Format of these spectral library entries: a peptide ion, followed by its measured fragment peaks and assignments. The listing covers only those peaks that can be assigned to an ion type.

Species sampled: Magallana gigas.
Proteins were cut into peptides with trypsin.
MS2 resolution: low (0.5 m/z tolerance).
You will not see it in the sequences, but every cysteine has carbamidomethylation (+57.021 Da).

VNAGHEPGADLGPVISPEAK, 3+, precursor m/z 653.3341
285.15 84 b3
420.87 999 y8^2
444.27 182 y4
449.24 213 y9^2
474.63 82 b10^2
531.23 560 y5
532.23 125 y5 M+1
550.94 202 b12-H2O^2
554.41 922 y11-H2O^2
559.87 754 b12^2
582.38 87 y18^3
608.45 107 b13^2
644.24 843 y6
645.27 238 y6 M+1
658.01 66 b14^2
714.48 367 b15^2
758.09 281 b16^2
840.42 543 y8
841.42 304 y8 M+1
873.10 174 y18^2
897.44 280 y9
948.34 98 b10
949.41 73 b10 M+1
1061.40 135 b11
1118.43 284 b12
1119.38 205 b12 M+1
Posterior probability: 0.99

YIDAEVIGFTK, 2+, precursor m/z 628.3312
249.22 254 a2
277.22 132 b2
392.27 83 b3
395.32 58 y3
452.32 219 y4
463.24 37 b4
565.37 153 y5
566.31 48 y5 M+1
592.28 93 b5
593.38 40 b5 M+1
619.46 297 prec-H2O^2
663.32 186 a6
664.39 224 y6
665.38 66 y6 M+1
691.38 99 b6
793.45 153 y7
794.47 32 y7 M+1
804.43 115 b7
805.38 35 b7 M+1
861.36 59 b8
864.49 126 y8
865.44 33 y8 M+1
979.47 999 y9
980.45 288 y9 M+1
1008.41 39 b9
Posterior probability: 0.99